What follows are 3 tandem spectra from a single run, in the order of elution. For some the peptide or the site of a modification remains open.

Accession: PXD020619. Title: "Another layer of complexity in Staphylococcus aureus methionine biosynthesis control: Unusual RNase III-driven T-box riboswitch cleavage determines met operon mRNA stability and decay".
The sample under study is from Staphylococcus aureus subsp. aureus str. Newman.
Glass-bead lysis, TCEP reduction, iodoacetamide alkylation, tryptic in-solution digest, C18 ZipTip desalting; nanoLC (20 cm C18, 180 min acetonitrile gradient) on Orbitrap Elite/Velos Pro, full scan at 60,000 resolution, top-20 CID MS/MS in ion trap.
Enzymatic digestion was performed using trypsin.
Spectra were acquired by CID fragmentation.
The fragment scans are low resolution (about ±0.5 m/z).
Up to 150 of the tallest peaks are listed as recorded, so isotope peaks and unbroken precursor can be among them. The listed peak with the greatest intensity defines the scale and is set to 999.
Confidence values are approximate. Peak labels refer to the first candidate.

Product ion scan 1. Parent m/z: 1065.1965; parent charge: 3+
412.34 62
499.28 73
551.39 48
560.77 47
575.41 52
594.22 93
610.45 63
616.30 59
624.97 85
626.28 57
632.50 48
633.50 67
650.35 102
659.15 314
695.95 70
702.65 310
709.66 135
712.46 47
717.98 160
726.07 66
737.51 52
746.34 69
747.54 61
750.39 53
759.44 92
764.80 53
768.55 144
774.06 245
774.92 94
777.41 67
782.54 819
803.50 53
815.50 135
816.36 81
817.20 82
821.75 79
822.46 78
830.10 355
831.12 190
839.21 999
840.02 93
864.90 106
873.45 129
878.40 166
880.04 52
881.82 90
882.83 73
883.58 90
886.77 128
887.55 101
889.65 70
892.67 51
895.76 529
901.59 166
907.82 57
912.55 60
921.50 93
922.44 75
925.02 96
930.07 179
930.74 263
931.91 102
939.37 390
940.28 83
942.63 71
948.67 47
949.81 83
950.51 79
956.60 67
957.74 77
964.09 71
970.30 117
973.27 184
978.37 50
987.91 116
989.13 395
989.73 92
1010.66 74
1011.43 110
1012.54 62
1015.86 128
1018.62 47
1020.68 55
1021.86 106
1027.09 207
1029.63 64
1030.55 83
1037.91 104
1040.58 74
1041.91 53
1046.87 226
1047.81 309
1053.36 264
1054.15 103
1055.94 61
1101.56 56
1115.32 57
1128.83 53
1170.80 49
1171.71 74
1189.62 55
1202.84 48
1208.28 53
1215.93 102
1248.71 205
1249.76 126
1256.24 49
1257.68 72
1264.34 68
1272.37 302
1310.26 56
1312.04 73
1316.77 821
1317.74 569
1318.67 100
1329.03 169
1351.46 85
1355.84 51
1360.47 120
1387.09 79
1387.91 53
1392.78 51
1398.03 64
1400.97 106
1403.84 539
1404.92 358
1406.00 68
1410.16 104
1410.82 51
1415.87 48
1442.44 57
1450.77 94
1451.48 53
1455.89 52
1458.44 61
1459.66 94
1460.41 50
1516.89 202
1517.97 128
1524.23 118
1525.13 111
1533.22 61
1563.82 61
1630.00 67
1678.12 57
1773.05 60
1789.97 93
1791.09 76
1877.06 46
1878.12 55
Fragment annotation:
575.41 y5
889.65 y8
1018.62 y9
1316.77 y12
1403.84 y13
702.65 y13++
1516.89 y14
1630.00 y15
815.50 y15++
880.04 y16++
973.27 y17++
1046.87 y18++
1272.37 y22++
1329.03 y23++
989.13 y27+++
1027.09 y28+++
650.35 b7
901.59 b9
1101.56 b11
1248.71 b12
624.97 b12++
717.98 b13++
1563.82 b14
782.54 b14++
839.21 b15++
1789.97 b16
895.76 b16++
1877.06 b17
939.37 b17++
987.91 b18++
1360.47 b25++
1410.16 b26++
1459.66 b27++
1524.23 b28++
883.58 b9-H2O
830.10 b15-H2O++
930.07 b17-H2O++
1351.46 b25-H2O++
1400.97 b26-H2O++
659.15 y12++ or b18+++
1249.76 b12 iso1
1317.74 y12 iso1
1404.92 y13 iso1
1517.97 y14 iso1
1791.09 b16 iso1
1878.12 b17 iso1
Rank 1: NNGGGHLNHSLFWELLSPNSEEKGTVVEK at M+1 [40%] / NNGGGHLNHSLFWELLSPN[+0.9840]SEEKGTVVEK [20%]

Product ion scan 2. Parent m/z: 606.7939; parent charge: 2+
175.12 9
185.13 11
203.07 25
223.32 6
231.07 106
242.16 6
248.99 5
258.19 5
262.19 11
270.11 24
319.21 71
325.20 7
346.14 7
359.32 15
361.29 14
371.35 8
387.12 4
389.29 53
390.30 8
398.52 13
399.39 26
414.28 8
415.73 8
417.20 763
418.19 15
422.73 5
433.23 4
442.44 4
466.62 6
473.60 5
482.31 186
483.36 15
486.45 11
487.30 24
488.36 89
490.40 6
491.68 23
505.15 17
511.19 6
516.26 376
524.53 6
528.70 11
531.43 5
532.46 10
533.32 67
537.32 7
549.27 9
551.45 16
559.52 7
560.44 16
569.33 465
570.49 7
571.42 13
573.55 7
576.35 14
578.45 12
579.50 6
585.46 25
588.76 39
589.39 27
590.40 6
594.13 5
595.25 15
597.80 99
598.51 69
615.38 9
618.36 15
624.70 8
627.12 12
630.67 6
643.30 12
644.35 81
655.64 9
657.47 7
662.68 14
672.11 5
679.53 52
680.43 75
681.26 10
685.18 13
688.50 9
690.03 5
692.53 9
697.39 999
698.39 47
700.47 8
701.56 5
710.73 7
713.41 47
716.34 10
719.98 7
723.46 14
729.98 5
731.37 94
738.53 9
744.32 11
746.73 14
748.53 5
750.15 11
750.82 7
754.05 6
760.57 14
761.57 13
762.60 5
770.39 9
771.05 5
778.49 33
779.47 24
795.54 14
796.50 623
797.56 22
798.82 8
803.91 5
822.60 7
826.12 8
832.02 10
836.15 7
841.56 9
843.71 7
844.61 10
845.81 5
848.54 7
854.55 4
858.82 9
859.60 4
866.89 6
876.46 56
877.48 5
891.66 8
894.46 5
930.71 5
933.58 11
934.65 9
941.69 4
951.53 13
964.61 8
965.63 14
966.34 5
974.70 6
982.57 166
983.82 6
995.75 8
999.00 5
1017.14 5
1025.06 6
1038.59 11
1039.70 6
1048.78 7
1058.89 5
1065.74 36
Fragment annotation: nothing assigned
Rank 1: no peptide assigned

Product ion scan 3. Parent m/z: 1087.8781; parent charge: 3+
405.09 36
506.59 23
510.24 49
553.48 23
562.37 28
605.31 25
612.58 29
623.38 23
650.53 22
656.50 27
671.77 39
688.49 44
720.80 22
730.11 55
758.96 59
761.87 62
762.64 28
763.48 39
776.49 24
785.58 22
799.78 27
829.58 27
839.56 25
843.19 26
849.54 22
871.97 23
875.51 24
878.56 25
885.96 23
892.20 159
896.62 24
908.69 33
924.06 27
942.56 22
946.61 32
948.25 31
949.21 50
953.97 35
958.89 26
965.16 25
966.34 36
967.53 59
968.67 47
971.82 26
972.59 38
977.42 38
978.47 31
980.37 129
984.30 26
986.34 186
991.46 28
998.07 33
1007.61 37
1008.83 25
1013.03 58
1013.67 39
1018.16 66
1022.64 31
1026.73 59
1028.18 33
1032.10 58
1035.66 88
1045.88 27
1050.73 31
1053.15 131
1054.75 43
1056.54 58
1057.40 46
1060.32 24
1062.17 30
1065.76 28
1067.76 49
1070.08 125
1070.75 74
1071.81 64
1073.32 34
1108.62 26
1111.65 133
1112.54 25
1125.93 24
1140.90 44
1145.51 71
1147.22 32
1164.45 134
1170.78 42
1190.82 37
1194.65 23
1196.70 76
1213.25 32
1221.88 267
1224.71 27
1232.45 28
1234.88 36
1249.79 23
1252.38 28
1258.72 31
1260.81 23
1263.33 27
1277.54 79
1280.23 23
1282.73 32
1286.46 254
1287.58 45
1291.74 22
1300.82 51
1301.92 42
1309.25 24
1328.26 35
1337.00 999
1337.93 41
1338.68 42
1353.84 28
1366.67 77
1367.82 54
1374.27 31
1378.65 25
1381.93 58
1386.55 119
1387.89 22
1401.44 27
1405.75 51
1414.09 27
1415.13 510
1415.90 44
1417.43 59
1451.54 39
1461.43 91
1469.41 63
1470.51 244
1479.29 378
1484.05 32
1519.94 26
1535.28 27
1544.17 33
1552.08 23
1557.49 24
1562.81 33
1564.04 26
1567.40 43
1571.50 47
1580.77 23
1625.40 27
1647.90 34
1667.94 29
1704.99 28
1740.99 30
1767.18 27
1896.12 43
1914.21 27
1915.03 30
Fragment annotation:
892.20 y15++
1070.08 y18++
1164.45 y20++
1221.88 y21++
1286.46 y22++
1337.00 y23++
1386.55 y24++
1415.13 y25++
986.34 y26+++
1035.66 y27+++
1111.65 y19-H2O++
1470.51 y26-NH3++
980.37 y26-H2O+++
1461.43 b13-H2O
Rank 1: [+57.0215]-TFQGVTEDSTNEIFLRPETAQGIFVNYK [70%]